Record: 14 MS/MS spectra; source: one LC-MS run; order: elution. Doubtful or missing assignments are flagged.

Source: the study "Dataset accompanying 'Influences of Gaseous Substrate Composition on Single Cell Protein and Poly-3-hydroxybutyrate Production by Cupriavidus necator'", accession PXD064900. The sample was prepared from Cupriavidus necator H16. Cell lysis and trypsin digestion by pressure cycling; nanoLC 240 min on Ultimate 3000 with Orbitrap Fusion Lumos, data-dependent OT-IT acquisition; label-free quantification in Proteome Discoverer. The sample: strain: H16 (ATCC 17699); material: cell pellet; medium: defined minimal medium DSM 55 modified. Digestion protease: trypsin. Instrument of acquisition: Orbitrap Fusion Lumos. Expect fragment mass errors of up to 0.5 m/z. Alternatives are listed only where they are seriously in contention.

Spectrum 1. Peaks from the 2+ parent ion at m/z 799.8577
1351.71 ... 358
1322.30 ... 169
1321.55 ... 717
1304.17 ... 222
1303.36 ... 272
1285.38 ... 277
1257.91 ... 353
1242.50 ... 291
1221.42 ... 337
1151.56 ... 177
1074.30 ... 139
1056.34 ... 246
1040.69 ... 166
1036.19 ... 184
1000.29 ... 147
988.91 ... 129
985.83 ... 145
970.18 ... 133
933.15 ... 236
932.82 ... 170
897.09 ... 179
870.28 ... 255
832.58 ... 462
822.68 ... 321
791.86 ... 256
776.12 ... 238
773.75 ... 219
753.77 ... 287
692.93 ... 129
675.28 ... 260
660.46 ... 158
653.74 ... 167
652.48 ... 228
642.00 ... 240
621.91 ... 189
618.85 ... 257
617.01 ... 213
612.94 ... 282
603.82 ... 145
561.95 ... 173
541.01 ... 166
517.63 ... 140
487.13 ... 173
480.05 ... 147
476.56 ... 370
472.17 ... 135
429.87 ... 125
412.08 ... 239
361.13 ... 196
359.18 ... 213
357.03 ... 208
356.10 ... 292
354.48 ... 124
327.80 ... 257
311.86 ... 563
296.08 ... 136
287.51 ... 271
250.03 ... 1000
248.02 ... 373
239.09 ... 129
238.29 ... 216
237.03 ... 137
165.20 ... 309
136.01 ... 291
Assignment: NYTEGGDLYGGSHTK
Confidence: probable
Monoisotopic mass: 1597.7009 Da
Bond coverage: 4 of 14
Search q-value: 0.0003
Taxon: Cupriavidus necator
Residues the ladder does not order: N1-Y2, T3-G5, G6-G11, S12-H13, T14-K15
Ion assignments: Y immonium = 136.01; y2 = 248.02; a2 = 250.03; b3-H2O = 361.13; y4 = 472.17; a4 or y9-H2O++ = 480.05; y10++ = 517.63; y13 = 1321.55; b13 = 1351.71

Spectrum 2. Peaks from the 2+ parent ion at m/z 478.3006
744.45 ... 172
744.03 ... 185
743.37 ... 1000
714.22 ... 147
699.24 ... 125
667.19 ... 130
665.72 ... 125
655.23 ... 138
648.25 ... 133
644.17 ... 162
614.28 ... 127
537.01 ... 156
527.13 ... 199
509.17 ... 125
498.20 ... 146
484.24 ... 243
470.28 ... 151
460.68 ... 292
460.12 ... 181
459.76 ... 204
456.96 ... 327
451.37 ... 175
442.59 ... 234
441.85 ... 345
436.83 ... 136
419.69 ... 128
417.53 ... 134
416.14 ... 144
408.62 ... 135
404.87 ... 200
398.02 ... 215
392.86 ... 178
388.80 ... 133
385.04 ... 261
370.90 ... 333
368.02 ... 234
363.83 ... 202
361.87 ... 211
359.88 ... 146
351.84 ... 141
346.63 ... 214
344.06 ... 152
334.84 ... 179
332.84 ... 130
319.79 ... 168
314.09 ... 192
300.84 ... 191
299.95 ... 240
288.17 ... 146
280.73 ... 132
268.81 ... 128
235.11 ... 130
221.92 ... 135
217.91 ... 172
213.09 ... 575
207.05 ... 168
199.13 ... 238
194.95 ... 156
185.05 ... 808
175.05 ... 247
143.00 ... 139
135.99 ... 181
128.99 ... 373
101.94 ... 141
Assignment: TVIASVIPR
Confidence: possible
Ion assignments: y1 = 175.05; b3 = 314.09; y3 or b4 = 385.04; y4 = 484.24

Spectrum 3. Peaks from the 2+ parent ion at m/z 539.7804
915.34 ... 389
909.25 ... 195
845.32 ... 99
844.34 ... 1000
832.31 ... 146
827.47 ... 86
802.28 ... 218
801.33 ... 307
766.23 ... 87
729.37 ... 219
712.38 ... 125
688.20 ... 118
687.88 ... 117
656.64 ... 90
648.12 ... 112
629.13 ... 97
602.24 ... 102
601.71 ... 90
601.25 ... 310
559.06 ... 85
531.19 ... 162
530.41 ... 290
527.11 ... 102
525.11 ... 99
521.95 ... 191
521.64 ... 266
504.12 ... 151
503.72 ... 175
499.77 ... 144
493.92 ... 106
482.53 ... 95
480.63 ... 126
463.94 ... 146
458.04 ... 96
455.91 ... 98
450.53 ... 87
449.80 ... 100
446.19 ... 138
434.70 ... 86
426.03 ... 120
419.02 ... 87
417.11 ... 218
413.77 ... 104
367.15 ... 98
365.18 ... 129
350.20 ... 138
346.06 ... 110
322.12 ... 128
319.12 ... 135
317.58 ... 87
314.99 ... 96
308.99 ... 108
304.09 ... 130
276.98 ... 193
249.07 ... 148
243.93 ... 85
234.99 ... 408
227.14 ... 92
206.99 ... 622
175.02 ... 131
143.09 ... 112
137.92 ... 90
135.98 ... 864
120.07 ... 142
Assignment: YADQALLER
Confidence: confident
Monoisotopic mass: 1077.5455 Da
Bond coverage: 7 of 8
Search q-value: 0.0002
Taxon: Cupriavidus necator
Residues the ladder does not order: A5-L6
Ion assignments: y1 = 175.02; a2 = 206.99; b2 = 234.99; y2 = 304.09; a3 = 322.12; y6++ = 365.18; y3 = 417.11; y5 = 601.25; y6 = 729.37; y7 = 844.34; y7 M+1 = 845.32; y8 = 915.34

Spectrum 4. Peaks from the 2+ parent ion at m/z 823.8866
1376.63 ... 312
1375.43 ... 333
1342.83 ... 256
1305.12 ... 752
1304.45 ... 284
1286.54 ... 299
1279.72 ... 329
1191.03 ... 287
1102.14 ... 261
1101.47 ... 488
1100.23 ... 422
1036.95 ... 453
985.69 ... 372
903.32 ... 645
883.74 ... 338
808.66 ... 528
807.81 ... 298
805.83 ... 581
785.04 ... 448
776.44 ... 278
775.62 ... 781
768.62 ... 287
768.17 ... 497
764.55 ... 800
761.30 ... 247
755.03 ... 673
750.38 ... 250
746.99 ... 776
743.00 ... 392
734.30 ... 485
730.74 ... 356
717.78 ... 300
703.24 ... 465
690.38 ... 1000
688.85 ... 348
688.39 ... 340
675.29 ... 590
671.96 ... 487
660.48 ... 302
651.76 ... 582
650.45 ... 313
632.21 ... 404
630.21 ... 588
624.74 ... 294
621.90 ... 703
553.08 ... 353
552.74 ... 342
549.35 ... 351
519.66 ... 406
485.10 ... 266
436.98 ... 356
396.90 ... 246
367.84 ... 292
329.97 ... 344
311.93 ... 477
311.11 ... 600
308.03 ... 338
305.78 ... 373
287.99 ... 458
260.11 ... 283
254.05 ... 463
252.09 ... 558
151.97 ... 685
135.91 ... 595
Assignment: GTLADGTEFDSSYKR
Confidence: probable
Monoisotopic mass: 1645.7584 Da
Bond coverage: 3 of 14
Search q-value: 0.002
Taxon: Cupriavidus necator
Residues the ladder does not order: G1-L3, D5-S11, S12-R15
Ion assignments: Y immonium = 135.91; y4 = 553.08; y12++ = 688.39; y11-H2O = 1286.54; y11 = 1304.45; y12 = 1375.43

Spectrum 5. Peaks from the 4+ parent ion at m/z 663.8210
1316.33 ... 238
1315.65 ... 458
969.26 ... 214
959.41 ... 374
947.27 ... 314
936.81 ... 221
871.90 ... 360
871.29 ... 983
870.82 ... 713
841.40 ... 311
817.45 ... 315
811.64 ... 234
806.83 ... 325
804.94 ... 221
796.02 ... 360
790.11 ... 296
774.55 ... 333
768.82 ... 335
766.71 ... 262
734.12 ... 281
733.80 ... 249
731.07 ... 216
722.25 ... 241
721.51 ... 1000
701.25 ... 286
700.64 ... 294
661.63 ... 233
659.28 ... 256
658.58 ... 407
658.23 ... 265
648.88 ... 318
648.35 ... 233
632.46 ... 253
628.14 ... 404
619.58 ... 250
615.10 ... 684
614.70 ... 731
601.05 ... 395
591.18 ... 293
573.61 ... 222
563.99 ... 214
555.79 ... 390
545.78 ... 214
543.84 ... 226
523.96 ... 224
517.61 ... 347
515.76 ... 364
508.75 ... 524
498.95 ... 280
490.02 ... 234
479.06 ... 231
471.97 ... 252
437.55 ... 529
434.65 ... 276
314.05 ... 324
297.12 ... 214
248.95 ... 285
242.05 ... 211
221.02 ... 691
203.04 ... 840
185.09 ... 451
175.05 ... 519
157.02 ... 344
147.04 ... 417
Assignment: TTEGTPEKGAM[Oxidation]AFSPDGSHAYAALVK
Confidence: probable
Monoisotopic mass: 2651.2537 Da
Bond coverage: 8 of 25
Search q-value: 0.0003
Residues the ladder does not order: G4-T5, P6-E7, K8-A10, M11-F13, S14-D16, G17-V25
Ion assignments: y1 = 147.04; a2 = 175.05; b2-H2O = 185.09; b2 = 203.04; b3-H2O = 314.05; b5 = 490.02; y10++ = 508.75; y13++ = 658.58; y23+++ = 774.55; y24+++ = 817.45; y16++ = 841.40; y9 or b19++ = 959.41; y19++ = 969.26; y13 = 1315.65

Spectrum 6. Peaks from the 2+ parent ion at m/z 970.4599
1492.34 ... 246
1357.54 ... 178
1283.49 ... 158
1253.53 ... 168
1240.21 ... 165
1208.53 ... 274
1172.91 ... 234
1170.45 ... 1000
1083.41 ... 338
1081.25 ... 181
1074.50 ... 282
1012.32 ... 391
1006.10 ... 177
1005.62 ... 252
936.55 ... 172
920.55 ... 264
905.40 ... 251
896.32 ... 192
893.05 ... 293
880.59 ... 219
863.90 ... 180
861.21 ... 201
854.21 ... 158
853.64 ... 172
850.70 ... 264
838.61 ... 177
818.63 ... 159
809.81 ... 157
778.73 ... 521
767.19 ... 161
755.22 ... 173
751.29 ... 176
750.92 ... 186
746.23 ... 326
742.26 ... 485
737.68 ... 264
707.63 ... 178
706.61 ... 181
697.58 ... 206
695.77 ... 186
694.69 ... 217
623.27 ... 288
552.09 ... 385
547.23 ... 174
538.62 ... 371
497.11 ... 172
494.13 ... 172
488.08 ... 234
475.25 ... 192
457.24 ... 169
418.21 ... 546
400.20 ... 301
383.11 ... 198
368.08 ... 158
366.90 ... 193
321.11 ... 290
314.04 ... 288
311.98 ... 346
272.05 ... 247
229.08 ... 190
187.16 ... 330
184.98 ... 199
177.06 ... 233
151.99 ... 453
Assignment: LAEAPSYGM[Oxidation]PGVAFDPSSK
Confidence: confident
Monoisotopic mass: 1938.9033 Da
Bond coverage: 7 of 18
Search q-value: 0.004
Taxon: Cupriavidus necator
Residues the ladder does not order: L1-A2, P5-Y7, G8-V12, A13-D15, S17-K19
Ion assignments: b2 = 184.98; b3 = 314.04; y3 = 321.11; y4-H2O = 400.20; y4 = 418.21; y7 = 751.29; y15++ = 778.73; y12 = 1208.53

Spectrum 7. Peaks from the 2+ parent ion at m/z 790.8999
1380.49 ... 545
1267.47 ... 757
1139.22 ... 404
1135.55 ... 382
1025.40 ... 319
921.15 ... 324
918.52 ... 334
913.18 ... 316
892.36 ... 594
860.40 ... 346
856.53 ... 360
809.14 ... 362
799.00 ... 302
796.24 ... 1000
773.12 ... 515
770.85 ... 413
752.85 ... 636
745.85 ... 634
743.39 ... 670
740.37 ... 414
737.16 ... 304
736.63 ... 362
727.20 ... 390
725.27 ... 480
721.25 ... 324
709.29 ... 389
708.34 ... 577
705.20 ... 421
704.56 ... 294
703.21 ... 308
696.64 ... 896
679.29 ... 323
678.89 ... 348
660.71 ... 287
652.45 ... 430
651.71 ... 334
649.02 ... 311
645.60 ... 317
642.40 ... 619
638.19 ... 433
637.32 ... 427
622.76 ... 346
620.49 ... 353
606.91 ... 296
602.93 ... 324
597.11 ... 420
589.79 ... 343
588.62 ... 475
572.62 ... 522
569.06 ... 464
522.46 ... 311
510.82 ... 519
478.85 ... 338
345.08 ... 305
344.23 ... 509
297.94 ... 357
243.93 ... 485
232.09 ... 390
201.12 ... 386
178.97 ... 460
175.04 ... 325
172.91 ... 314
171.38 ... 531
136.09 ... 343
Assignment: SIIDQDLAASTYAGR
Confidence: probable
Monoisotopic mass: 1579.7842 Da
Bond coverage: 6 of 14
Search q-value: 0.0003
Taxon: Cupriavidus necator
Residues the ladder does not order: S1-I2, D4-L7, A9-A13
Ion assignments: Y immonium = 136.09; a2 = 172.91; y1 = 175.04; b2 = 201.12; y2 = 232.09; y7 = 725.27; y8 = 796.24; y12 = 1267.47; y13 = 1380.49

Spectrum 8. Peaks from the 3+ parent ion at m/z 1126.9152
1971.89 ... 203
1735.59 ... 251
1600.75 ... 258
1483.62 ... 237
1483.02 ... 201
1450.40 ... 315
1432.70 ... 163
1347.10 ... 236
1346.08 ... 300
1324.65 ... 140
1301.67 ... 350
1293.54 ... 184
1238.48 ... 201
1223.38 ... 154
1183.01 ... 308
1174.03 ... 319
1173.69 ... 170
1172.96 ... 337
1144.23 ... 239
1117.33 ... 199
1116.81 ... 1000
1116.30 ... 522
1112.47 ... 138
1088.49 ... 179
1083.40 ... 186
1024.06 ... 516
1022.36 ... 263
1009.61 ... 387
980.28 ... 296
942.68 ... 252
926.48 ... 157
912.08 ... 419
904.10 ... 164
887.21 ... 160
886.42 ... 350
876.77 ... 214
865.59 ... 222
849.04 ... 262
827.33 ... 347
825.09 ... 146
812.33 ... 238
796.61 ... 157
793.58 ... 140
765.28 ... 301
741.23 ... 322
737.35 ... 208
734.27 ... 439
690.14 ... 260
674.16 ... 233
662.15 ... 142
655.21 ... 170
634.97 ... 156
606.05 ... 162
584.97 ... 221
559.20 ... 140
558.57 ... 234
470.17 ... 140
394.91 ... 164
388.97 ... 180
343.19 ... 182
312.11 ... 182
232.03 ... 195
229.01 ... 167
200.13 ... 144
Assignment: TIAQEM[Oxidation]SQELGQPVVVENRPGAGGNIAADLVAK
Confidence: probable
Monoisotopic mass: 3377.7249 Da
Bond coverage: 11 of 32
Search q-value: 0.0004
Taxon: Cupriavidus necator
Residues the ladder does not order: T1-Q4, E5-M6, Q8-E9, P13-V14, E17-P20, G21-K33
Ion assignments: y2-H2O = 200.13; y18+++ = 584.97; b6 = 690.14; y17++ = 827.33; y18++ = 876.77; y19++ = 926.48; y21++ = 1024.06; y22++ = 1088.49; b20++ = 1112.47; y23++ = 1116.81; y24++ = 1172.96; y26++ = 1301.67; y29++ = 1483.62

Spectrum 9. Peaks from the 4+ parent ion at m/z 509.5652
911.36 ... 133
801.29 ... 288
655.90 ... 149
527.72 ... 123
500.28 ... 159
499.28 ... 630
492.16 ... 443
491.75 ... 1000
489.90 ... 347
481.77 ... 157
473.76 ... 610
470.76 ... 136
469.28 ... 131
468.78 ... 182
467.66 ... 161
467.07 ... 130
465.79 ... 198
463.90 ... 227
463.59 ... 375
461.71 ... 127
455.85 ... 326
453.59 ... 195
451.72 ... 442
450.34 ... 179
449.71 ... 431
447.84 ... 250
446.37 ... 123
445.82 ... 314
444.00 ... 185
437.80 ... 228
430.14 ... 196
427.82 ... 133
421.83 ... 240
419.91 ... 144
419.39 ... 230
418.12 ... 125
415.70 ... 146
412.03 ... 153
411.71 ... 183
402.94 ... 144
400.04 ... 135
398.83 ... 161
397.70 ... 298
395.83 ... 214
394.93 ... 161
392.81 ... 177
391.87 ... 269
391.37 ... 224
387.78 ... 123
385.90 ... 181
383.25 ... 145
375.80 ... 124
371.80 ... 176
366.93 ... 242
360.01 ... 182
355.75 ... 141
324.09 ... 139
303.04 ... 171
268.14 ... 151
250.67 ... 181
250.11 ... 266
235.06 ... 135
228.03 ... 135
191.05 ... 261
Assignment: AIRQDVLDKIVATIPVKR
Confidence: probable
Monoisotopic mass: 2034.2313 Da
Bond coverage: 5 of 17
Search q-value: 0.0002
Taxon: Cupriavidus necator
Residues the ladder does not order: A1-Q4, D5-V6, L7-D8, K9-I14, P15-V16, K17-R18
Ion assignments: y2 = 303.04; y12+++ = 451.72; b4 = 469.28; y4 = 499.28; y4 M+1 = 500.28; b8 = 911.36

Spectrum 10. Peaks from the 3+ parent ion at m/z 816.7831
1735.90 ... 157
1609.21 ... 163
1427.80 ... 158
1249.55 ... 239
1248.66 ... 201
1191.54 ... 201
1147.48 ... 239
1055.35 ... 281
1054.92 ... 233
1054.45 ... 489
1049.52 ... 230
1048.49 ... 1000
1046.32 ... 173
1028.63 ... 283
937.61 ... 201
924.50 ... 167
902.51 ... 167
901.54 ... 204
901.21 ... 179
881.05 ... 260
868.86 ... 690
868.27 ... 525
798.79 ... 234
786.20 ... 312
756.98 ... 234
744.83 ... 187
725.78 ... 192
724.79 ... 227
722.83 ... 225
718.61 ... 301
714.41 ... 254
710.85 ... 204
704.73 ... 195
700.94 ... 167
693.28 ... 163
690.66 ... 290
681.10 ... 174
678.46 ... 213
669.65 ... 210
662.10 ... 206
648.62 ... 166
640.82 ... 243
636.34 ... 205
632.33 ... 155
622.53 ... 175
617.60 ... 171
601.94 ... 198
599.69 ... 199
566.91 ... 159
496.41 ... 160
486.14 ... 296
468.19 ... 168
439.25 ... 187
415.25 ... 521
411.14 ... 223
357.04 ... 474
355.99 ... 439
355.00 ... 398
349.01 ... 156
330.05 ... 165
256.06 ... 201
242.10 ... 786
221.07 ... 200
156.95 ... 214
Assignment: GALVGSVEPGGPAEKAGIEAGDIILK
Confidence: probable
Monoisotopic mass: 2447.3272 Da
Bond coverage: 6 of 25
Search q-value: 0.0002
Taxon: Cupriavidus necator
Residues the ladder does not order: G1-L3, G5-V7, P9-P12, A13-A16, G17-K26
Ion assignments: b3 = 242.10; y4 or y9++ = 486.14; y19+++ = 622.53; b16++ = 710.85; y14++ = 714.41; y18++ = 868.86; b11 or b21++ = 924.50; y10 = 1028.63; y22++ = 1054.45; y14 = 1427.80; y18 = 1735.90

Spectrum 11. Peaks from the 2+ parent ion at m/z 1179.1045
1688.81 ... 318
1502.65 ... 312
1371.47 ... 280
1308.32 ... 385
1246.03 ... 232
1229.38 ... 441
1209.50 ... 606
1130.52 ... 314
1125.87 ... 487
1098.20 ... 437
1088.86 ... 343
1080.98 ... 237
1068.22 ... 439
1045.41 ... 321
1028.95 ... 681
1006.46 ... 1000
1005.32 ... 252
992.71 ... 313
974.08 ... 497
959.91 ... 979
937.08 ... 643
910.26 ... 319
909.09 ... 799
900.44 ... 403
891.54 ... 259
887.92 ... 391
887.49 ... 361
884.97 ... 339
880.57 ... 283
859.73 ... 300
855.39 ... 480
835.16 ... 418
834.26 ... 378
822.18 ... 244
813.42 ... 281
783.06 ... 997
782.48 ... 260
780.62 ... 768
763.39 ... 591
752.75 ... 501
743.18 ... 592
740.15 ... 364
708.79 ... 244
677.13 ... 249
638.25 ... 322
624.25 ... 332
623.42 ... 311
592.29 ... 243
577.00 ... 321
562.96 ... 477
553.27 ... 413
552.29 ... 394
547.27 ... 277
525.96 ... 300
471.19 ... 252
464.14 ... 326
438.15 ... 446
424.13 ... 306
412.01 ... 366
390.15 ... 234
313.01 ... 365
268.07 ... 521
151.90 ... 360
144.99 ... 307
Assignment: LTALGAAADAPPVPDYPIAYDAGK
Confidence: probable
Monoisotopic mass: 2356.1951 Da
Bond coverage: 9 of 23
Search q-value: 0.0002
Taxon: Cupriavidus necator
Residues the ladder does not order: L1-A7, D9-A10, P14-Y16, P17-I18, D21-K24
Ion assignments: b3-H2O = 268.07; y4 = 390.15; b5-H2O = 438.15; y5 = 553.27; y6 = 624.25; y8 = 834.26; b10 = 855.39; y17++ = 880.57; y11 = 1209.50; y12 = 1308.32; y14 = 1502.65; y16 = 1688.81

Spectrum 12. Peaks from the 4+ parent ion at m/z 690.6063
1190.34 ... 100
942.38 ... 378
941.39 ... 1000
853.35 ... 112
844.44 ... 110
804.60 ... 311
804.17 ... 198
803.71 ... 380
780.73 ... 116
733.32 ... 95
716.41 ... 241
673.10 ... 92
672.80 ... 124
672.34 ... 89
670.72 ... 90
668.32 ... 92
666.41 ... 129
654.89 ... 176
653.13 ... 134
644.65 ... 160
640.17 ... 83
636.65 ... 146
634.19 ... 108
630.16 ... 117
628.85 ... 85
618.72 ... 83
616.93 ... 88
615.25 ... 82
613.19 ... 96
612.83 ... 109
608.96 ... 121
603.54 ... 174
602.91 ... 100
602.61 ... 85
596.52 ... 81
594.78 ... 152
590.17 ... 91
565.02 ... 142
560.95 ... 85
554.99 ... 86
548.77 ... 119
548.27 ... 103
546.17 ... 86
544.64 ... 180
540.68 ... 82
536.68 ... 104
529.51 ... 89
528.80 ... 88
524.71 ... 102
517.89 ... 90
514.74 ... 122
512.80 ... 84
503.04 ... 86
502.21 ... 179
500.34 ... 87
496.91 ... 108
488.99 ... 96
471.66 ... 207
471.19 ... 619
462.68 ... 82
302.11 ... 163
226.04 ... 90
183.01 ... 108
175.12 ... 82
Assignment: VNKHDSNTFYVADDVLPQTLEVVR
Confidence: probable
Monoisotopic mass: 2758.3926 Da
Bond coverage: 8 of 23
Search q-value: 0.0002
Taxon: Cupriavidus necator
Residues the ladder does not order: V1-D14, E21-V23
Ion assignments: y1 = 175.12; y8++ = 471.19; y4 = 502.21; y5 = 615.25; y6 = 716.41; b14++ = 803.71; y7 = 844.44; b15++ = 853.35; y8 = 941.39; y8 M+1 = 942.38

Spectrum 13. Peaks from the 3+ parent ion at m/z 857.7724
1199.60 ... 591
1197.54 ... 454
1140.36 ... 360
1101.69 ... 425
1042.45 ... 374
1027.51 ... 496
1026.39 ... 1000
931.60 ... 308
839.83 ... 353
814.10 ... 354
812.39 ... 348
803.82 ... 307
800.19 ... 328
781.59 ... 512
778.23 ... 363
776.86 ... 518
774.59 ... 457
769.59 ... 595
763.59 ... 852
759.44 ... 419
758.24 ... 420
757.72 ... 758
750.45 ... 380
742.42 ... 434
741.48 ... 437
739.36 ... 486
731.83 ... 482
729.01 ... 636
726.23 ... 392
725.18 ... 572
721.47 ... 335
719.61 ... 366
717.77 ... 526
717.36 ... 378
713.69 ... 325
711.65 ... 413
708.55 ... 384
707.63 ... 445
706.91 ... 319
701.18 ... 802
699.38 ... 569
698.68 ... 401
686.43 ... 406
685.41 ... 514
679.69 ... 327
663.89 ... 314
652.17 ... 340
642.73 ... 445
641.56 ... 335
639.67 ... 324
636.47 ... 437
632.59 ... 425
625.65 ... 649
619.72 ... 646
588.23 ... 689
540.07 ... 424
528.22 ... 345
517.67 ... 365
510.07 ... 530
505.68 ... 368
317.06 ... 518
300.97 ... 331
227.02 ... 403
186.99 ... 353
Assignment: ANDTDTPTLQFVQNPDILATVAAR
Confidence: probable
Monoisotopic mass: 2570.2976 Da
Bond coverage: 8 of 23
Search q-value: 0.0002
Residues the ladder does not order: A1-D3, T4-Q10, F11-V12, P15-I17, A19-V21, A22-R24
Ion assignments: b3 = 300.97; y3 = 317.06; y6 = 588.23; b12++ = 652.17; y7 = 701.18; y14++ = 757.72; y10 = 1026.39; y10 M+1 = 1027.51; y11 = 1140.36

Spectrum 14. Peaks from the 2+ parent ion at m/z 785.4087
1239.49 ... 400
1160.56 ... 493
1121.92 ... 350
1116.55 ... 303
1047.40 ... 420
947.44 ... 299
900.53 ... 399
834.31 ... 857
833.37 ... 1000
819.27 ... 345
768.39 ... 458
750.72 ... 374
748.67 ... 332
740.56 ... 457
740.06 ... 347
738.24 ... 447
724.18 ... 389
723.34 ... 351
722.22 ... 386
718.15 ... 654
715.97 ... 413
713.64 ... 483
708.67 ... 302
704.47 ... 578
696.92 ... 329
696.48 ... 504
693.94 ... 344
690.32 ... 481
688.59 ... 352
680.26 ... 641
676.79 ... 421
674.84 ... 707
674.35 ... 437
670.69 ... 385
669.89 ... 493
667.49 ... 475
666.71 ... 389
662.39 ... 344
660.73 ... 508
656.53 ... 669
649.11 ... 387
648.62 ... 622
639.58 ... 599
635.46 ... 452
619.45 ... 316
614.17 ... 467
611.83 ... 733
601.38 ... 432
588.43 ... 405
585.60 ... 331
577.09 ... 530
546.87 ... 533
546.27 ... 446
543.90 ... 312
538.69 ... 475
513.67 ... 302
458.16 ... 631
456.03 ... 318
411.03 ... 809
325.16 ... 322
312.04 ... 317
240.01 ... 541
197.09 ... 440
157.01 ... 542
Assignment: RKAGEAGTQAGEPAAR
Confidence: possible
Other possibilities: DSVRAWAQAELAPR [unlikely]
Ion assignments, assuming the first: y9 = 900.53